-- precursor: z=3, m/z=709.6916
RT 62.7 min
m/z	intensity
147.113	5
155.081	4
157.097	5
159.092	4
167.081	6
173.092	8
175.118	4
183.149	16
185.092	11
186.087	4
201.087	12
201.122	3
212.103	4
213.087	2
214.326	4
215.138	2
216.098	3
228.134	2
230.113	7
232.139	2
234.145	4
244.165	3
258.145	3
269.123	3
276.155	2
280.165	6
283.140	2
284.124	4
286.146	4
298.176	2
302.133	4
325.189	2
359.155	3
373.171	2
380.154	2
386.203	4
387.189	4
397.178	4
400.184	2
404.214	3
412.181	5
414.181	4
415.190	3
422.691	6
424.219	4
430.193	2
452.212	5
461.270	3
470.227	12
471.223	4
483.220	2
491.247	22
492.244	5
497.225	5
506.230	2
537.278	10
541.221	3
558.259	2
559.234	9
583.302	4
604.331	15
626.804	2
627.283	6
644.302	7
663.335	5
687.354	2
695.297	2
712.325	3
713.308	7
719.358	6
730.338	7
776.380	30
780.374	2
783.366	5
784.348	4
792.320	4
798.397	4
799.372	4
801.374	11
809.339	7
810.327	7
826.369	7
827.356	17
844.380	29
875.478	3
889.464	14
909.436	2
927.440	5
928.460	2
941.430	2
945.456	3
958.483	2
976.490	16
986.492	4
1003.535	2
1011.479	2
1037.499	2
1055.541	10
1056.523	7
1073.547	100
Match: EGIDKAMHEIQVISDVQSK (probable, 90%)
Mods: none
Calculated mass: 2126.0678 Da
Mass error: -7.0 ppm
Share of listed intensity explained: 13%
Cleavages seen: 9 of 18
Peaks accounted for: 147.11 -> y1, 173.09 -> y3-NH3^2+, 234.15 -> y2, 387.19 -> a4, 397.18 -> b4-H2O, 415.19 -> b4, 461.27 -> y4, 497.23 -> b9-H2O^2+, 506.23 -> b9^2+, 626.80 -> b11^2+, 663.34 -> y6, 776.38 -> b14^2+, 875.48 -> y8, 1003.54 -> y9

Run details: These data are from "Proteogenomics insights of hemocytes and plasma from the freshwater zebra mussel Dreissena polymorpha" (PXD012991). Taxon: Dreissena polymorpha. The peptides result from digestion with trypsin. Instrument: Q Exactive.